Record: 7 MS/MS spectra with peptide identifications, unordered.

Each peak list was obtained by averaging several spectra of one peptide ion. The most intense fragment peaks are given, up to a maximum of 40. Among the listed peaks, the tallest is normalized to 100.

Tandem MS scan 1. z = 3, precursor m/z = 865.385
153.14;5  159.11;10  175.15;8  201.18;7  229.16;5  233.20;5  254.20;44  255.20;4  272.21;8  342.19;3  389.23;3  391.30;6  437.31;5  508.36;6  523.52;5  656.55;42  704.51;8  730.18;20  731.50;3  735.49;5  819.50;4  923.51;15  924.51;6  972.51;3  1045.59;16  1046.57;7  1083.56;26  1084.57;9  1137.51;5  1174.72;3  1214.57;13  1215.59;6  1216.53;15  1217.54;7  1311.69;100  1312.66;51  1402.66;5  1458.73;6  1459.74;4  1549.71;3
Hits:
#1 RMPEIDDDEDWFPEDPIEAFK - 90%
Bond coverage: 6 of 20; Residues whose order the peaks leave open: R1-D8, E9-D10, P13-E14, P16-K21
Peak assignments: 704.51: y_6 | 819.50: y_7 | 1045.59: y_9 | 523.52: y_9++ | 972.51: b_8 | 1216.53: b_10 | 1402.66: b_11 | 1549.71: b_12 | 1174.72: y_10-H2O | 1083.56: b_9-H2O | 159.11: Imm-W | 1046.57: y_9 iso1 | 1084.57: b_9-H2O iso1 | 1217.54: b_10 iso1

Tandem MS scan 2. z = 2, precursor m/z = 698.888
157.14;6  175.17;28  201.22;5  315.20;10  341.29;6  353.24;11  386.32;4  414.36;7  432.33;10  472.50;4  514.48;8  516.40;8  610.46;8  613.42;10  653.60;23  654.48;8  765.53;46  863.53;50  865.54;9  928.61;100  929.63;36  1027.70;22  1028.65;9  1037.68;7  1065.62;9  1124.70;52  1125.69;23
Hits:
#1 TGNPVYLHIVQR - 90%
Bond coverage: 5 of 11; Residues whose order the peaks leave open: T1-N3, L7-Q11
Peak assignments: 175.17: y_1 | 765.53: y_6 | 928.61: y_7 | 1027.70: y_8 | 514.48: y_8++ | 1124.70: y_9 | 157.14: y_1-H2O | 353.24: b_4-NH3 | 865.54: b_8-NH3 | 929.63: y_7 iso1 | 1028.65: y_8 iso1 | 1125.69: y_9 iso1

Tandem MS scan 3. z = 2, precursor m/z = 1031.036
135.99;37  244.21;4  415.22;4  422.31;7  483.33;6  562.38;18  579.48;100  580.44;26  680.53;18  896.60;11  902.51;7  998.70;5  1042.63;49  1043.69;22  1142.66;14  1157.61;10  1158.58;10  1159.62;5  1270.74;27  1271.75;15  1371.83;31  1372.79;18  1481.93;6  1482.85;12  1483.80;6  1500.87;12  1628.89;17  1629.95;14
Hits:
#1 VGYLEQTEVFQSTPPPLR - 90%
Bond coverage: 7 of 17; Residues whose order the peaks leave open: V1-L4, E8-V9, F10-S12, P14-R18
Peak assignments: 579.48: y_5 | 680.53: y_6 | 1042.63: y_9 | 1270.74: y_11 | 1371.83: y_12 | 1628.89: y_14 | 562.38: b_5 | 1481.93: y_13-H2O | 415.22: b_4-H2O | 902.51: b_8-H2O | 1482.85: b_13 or y_13-NH3 | 135.99: Imm-Y | 580.44: y_5 iso1 | 1043.69: y_9 iso1 | 1271.75: y_11 iso1 | 1372.79: y_12 iso1 | 1629.95: y_14 iso1

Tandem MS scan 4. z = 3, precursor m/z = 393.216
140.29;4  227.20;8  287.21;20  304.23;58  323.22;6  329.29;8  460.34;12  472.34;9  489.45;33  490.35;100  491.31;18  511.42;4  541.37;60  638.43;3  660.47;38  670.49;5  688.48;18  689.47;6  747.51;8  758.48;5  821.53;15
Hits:
#1 SIRPSFSVER - 99%
Bond coverage: 5 of 9; Residues whose order the peaks leave open: S1-I2, P4-S5, S7-V8, E9-R10
Peak assignments: 304.23: y_2 | 490.35: y_4 | 821.53: y_7 | 489.45: y_8++ | 541.37: b_5 | 688.48: b_6 | 287.21: y_2-NH3 | 472.34: y_4-H2O | 670.49: b_6-H2O | 758.48: b_7-NH3 | 329.29: a_3 | 747.51: a_7 | 491.31: y_4 iso1 | 689.47: b_6 iso1

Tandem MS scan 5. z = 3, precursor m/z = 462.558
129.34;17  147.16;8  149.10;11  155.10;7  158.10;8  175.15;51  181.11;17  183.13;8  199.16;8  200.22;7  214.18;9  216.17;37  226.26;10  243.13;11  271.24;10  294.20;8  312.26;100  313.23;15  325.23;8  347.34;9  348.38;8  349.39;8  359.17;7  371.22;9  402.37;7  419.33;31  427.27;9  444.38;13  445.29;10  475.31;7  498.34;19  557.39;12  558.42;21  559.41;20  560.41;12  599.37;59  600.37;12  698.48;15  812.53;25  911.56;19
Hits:
#1 SQMQVNVTADHR - 99%
Bond coverage: 9 of 11; Residues whose order the peaks leave open: S1-Q2, M3-Q4
Peak assignments: 175.15: y_1 | 312.26: y_2 | 427.27: y_3 | 214.18: y_3++ | 498.34: y_4 | 599.37: y_5 | 698.48: y_6 | 812.53: y_7 | 911.56: y_8 | 216.17: b_2 | 475.31: b_4 | 158.10: y_1-NH3 | 294.20: y_2-H2O | 199.16: b_2-NH3 | 557.39: b_5-NH3 | 347.34: b_3 or y_9+++ | 600.37: y_5 iso1

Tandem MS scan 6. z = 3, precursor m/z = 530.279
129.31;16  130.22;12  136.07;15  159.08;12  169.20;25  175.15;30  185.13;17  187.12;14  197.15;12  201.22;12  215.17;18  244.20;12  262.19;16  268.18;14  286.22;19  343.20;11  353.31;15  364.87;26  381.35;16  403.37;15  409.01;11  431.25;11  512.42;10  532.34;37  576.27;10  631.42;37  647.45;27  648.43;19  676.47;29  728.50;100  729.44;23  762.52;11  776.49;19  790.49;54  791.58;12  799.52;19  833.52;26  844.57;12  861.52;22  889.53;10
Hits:
#1 RSVWFNAPVEVER - 99%
Bond coverage: 9 of 12; Residues whose order the peaks leave open: R1-S2, W4-F5, V11-E12
Peak assignments: 175.15: y_1 | 403.37: y_3 | 532.34: y_4 | 631.42: y_5 | 728.50: y_6 | 364.87: y_6++ | 799.52: y_7 | 244.20: b_2 | 343.20: b_3 | 676.47: b_5 | 790.49: b_6 | 861.52: b_7 | 431.25: b_7++ | 286.22: y_2-H2O | 159.08: Imm-W | 729.44: y_6 iso1 | 791.58: b_6 iso1

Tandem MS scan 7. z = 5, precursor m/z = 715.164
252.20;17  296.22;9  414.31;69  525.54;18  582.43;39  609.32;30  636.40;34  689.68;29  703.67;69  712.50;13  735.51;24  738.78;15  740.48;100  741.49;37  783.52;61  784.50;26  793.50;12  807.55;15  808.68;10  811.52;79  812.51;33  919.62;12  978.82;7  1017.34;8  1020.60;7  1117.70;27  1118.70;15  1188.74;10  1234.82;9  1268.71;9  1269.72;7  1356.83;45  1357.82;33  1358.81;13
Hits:
#1 RGEAPATGAPPTPQAHHQHHHPAAPTIAVSDSSLK - 90%
Bond coverage: 12 of 34; Residues whose order the peaks leave open: R1-A4, P5-A6, T7-G8, P10-H16, H17-H21, P22-A23, I27-A28, S30-K35
Peak assignments: 636.40: y_6 | 735.51: y_7 | 919.62: y_9 | 1020.60: y_10 | 1117.70: y_11 | 1188.74: y_12 | 1356.83: y_14 | 1017.34: y_19++ | 414.31: b_4 | 582.43: b_6 | 740.48: b_8 | 811.52: b_9 | 793.50: b_9-H2O | 712.50: a_8 | 783.52: a_9 | 741.49: b_8 iso1 | 812.51: b_9 iso1 | 1118.70: y_11 iso1 | 1357.82: y_14 iso1

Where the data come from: The sample material stems from Zea mays. These are HCD spectra. The fragment scans are low resolution (about ±0.5 m/z).